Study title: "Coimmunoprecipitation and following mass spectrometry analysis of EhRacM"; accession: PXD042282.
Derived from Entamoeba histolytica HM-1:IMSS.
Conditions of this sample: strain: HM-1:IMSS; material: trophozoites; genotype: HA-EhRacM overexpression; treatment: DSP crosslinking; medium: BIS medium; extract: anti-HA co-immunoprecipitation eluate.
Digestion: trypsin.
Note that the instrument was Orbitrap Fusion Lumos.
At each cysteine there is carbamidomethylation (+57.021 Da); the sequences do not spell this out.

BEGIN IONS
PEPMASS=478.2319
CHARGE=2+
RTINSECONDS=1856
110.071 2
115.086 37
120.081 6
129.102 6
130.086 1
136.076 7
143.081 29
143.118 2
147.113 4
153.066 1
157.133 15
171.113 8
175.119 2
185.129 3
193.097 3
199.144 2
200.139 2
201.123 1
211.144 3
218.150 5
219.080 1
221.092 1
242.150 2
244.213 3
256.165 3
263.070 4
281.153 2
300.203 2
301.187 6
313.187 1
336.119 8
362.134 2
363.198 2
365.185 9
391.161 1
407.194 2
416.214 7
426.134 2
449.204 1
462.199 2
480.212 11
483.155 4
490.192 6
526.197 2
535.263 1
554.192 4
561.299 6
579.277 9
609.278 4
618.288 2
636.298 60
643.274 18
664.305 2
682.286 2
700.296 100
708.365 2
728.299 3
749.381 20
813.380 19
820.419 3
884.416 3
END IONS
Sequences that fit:
#1 AAIGYDM[+15.9949]AK, 99%
Modified residues: oxidation on M7; Molecular formula: C41H66N10O14S; Mass error: +1.2 ppm; Matched intensity: 88%; Bond coverage: 8 of 8; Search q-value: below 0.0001; Residues the ladder does not order: none
Ion assignments:
- 700.296: y6
- 636.298: y6-CH4SO
- 115.086: a2
- 143.081: b2
- 749.381: y7-CH4SO
- 813.380: y7
- 643.274: y5
- 157.133: AI-CO internal
- 480.212: y4
- 579.277: y5-CH4SO
- 365.185: y3
- 171.113: IG internal
- 336.119: GYD internal
- 136.076: imm(Y)
- 416.214: y4-CH4SO
- 301.187: y3-CH4SO
- 129.102: y1-H2O
- 218.150: y2
- 483.155: GYDM[+15.9949] internal
- 147.113: y1
- 263.070: DM[+15.9949] internal
- 256.165: b3
- 185.129: AI internal
- 193.097: GY-CO internal
- 884.416: y8
- 820.419: y8-CH4SO
- 407.194: y7++
- 200.139: y2-H2O
- 426.134: YDM[+15.9949] internal
- 462.199: y4-H2O
- 242.150: AIG internal
- 682.286: y6-H2O
- 143.118: IG-CO internal
- 313.187: b4
- 219.080: M[+15.9949]A internal
- 201.123: y2-NH3
- 221.092: GY internal
- 449.204: IGYD internal
- 130.086: y1-NH3